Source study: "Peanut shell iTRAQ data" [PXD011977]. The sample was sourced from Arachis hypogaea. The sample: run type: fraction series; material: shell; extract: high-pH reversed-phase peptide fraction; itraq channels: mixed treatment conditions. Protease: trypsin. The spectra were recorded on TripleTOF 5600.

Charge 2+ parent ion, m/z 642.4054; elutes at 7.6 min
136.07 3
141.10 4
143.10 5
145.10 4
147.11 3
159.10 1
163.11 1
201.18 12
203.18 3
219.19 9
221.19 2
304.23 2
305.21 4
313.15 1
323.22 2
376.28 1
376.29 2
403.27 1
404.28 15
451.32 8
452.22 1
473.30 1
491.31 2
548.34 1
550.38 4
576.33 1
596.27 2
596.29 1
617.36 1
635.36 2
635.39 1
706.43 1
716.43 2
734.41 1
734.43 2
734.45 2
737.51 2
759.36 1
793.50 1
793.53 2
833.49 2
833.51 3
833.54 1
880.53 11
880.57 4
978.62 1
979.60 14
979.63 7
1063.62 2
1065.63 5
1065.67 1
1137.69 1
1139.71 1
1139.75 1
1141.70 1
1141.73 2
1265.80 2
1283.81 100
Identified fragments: y1 at 451.32; y2 at 550.38; y5 at 793.50; y6 at 880.53; b1 at 404.28; b2 at 491.31; b4 at 635.36; b5 at 734.43; b6 at 833.51; b2-H2O at 473.30; b4-H2O at 617.36; a5 at 706.43; whole tag at 305.21
Leading candidate: (+304.21)-VSGSVVK(+304.21)
Probability correct: 0.99
Calculated monoisotopic mass: 1282.8070 Da
Matched intensity: 20%
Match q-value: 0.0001
Observed mass: 1282.796 Da
Residues the ladder does not order: G3-S4